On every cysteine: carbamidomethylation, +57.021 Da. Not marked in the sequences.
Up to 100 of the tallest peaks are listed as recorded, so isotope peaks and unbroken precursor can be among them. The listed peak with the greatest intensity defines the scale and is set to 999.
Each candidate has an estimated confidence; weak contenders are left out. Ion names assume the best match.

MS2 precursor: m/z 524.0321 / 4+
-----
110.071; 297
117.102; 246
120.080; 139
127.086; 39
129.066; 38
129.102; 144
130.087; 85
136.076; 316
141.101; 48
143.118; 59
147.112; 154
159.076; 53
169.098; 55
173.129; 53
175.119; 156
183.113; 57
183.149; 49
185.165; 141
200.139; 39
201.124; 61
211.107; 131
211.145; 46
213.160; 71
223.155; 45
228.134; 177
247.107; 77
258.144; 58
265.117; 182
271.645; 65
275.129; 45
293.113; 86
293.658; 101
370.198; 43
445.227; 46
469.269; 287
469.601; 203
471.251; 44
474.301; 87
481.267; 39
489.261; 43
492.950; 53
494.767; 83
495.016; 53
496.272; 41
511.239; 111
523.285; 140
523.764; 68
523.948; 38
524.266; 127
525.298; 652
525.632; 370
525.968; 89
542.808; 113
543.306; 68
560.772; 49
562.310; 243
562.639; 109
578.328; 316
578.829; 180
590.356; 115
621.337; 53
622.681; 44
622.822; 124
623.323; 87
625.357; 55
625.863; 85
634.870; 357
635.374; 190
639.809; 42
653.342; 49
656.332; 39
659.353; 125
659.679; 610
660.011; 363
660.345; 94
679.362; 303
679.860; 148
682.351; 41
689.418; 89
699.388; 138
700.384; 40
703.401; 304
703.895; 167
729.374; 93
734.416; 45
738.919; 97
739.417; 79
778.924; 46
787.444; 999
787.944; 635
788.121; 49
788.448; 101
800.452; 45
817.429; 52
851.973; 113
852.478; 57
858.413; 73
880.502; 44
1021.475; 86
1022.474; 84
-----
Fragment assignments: [(175.119, "y1 +R"), (474.301, "y4 +SVL"), (542.808, "y9++"), (578.328, "y10++ +A"), (634.870, "y11++ +L"), (703.401, "y12++ +H"), (469.269, "y12+++"), (738.919, "y13++ +A"), (492.950, "y13+++"), (787.444, "y14++ +P"), (851.973, "y15++ +E"), (228.134, "b2 +VQ"), (625.863, "y11-H2O++"), (778.924, "y14-NH3++"), (211.107, "b2-NH3"), (200.139, "a2"), (141.101, "int(PA-CO)"), (169.098, "int(PA)"), (183.149, "int(PL-CO)"), (185.165, "int(VL-CO)"), (211.145, "int(PL)"), (213.160, "int(VL)"), (265.117, "int(YE-CO)"), (293.113, "int(YE)"), (110.071, "imm. H"), (136.076, "imm. Y"), (469.601, "y12+++ isotope"), (543.306, "y9++ isotope"), (578.829, "y10++ isotope"), (635.374, "y11++ isotope"), (739.417, "y13++ isotope"), (787.944, "y14++ isotope"), (788.448, "y14++ 2nd isotope"), (852.478, "y15++ isotope")]
Call: VQYEPAHLAPLREDSVLR
Conf.: near certain
Elemental formula: C93H149N27O28; Theoretical neutral mass: 2092.1065 Da; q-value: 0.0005

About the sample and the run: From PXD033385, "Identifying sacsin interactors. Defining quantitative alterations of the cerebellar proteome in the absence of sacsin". Organisms in this study: Homo sapiens and Mus musculus. Sample details: strain: C57BL/6; material: cerebellum; genotype: Sacs knockout; extract: whole tissue lysate (8 M urea); method: Orbitrap Exploris 480. The protease used was trypsin. The fragmentation method was HCD.